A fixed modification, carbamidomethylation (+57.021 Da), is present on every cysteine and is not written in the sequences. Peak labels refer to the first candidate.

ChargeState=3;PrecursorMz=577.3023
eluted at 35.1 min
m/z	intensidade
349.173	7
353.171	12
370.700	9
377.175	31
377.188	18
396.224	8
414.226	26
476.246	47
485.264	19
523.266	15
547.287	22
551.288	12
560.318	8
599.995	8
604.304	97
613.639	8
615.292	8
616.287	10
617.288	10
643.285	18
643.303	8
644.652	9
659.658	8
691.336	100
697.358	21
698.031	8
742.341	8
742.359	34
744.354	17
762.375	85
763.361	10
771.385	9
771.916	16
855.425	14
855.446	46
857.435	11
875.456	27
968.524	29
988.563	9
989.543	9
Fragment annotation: 377.175 y3; 476.246 y4; 547.287 y5; 604.304 y6; 615.292 a6; 643.285 b6; 691.336 y7; 742.359 b7; 744.354 y8-H2O; 762.375 y8; 855.446 b8; 857.435 y9-H2O; 875.456 y9; 968.524 b9
ID: STLM[+15.9949]GHVLIASGAVSDR
Conf.: high
PTMs: oxidation on M4
Calculated mass: 1728.8829 Da
Precursor mass error: +1.3 ppm
Share of listed intensity explained: 66%
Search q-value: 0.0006
Protein: Elongation factor 1-alpha (tuf, A0ABY6HQ50)
Residues: 21-37
Taxon: Candidatus Lokiarchaeum

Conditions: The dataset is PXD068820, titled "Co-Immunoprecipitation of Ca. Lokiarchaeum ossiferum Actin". The sample was sourced from Candidatus Lokiarchaeum ossiferum. Proteolysis was carried out with trypsin. These spectra were measured on timsTOF HT.